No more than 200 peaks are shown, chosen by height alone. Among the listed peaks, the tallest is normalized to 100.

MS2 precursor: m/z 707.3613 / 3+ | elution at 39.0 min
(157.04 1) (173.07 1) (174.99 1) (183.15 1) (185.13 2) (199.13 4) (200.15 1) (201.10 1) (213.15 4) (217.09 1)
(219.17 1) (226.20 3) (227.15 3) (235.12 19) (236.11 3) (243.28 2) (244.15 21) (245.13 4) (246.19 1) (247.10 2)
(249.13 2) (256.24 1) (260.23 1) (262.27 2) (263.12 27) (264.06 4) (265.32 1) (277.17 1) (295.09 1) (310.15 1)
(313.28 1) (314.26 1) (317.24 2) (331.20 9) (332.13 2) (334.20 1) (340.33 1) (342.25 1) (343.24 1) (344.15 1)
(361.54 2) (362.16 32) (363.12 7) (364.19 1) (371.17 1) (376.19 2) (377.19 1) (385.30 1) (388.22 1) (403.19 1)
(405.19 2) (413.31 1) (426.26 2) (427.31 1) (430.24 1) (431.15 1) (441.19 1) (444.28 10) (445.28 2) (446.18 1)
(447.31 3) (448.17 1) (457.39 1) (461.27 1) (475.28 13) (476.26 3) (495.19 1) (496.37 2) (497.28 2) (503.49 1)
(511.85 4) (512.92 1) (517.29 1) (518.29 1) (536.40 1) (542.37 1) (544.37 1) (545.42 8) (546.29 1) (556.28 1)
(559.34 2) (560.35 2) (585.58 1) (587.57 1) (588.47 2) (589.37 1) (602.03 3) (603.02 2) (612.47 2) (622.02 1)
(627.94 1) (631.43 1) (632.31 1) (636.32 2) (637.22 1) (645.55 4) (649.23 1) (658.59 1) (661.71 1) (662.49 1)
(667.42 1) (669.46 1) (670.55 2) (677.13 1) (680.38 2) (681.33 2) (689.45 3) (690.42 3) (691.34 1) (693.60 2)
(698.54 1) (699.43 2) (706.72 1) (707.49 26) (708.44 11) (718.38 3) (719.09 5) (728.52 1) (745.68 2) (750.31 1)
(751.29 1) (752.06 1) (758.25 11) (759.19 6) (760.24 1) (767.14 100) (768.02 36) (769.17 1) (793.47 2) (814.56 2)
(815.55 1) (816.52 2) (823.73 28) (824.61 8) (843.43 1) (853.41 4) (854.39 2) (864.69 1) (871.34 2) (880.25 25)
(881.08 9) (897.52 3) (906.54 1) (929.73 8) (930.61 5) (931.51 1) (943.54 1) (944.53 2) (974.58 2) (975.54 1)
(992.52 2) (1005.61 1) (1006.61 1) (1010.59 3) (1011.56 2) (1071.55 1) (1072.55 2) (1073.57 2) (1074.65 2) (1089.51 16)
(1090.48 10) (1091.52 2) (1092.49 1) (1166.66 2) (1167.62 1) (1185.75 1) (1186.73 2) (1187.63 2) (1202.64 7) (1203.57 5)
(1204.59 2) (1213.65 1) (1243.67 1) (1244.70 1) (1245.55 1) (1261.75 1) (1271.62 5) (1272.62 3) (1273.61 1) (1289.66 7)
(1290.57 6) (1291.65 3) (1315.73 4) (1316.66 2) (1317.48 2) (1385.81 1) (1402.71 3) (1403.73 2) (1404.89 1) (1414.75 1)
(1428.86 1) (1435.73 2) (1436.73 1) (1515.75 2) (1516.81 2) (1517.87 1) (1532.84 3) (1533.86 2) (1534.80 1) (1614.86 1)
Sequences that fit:
#1 DFVLIPPDRVDYMDISPK (0.99)
Mods: none; Elemental formula: C97H150N22O29S; Matched intensity: 45%; Bonds covered: 10 of 17; Stretches of unproven order: D1-F2, P7-D8, R9-D11, Y12-D14, P17-K18
Assigned peaks:
  244.15 y2
  331.20 y3
  444.28 y4
  853.41 y7
  1435.73 y12
  718.38 y12^2
  1532.84 y13
  767.14 y13^2
  823.73 y14^2
  880.25 y15^2
  929.73 y16^2
  263.12 b2
  362.16 b3
  475.28 b4
  897.52 b8
  226.20 y2-18
  227.15 y2-17
  235.12 a2
  758.25 y13-18^2 or y13-17^2
  363.12 b3 isotope
  445.28 y4 isotope
  476.26 b4 isotope
  854.39 y7 isotope
  1436.73 y12 isotope
  1533.86 y13 isotope

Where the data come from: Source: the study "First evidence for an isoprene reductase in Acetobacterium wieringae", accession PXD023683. The sample: organism: enrichment culture (Acetobacterium wieringae and Comamonas sp.); material: cells; medium: H2/bicarbonate minimal medium; treatment: no isoprene; time: 10 days. enzyme=trypsin. Instrument = Orbitrap Fusion Lumos; fragmentation = HCD. Fragment masses are of low resolution, good to about 0.5 m/z.